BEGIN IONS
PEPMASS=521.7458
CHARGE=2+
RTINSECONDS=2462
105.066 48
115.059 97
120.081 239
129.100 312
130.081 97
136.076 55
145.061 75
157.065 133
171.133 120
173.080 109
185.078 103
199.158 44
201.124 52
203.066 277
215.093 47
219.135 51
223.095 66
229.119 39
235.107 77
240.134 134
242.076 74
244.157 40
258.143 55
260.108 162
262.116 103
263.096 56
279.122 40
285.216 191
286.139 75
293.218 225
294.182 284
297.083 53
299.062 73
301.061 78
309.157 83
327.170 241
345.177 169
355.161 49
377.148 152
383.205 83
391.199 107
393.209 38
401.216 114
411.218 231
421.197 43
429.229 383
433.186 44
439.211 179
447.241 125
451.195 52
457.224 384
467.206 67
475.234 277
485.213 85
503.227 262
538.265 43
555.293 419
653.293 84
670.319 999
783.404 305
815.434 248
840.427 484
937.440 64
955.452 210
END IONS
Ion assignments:
- 120.081: F immonium
- 203.066: b2
- 242.076: b3-H2O
- 286.139: int N[+0.9840]GL
- 294.182: y2
- 355.161: b4-H2O
- 377.148: int DFN
- 391.199: y3-NH3
- 538.265: y4-NH3
- 555.293: y4
- 653.293: y5-NH3
- 670.319: y5
- 783.404: y6
- 840.427: y7
- 937.440: y8-H2O
- 955.452: y8
Putative IDs:
  SN[+0.9840]GLDFNFK (0.98)
Calculated mass: 1041.4767 Da
Error: +0.3 ppm
Matched intensity: 40%
Bonds covered: 6 of 8
Order taken from the database: F6-N7, F8-K9

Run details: The proteins were cleaved with trypsin.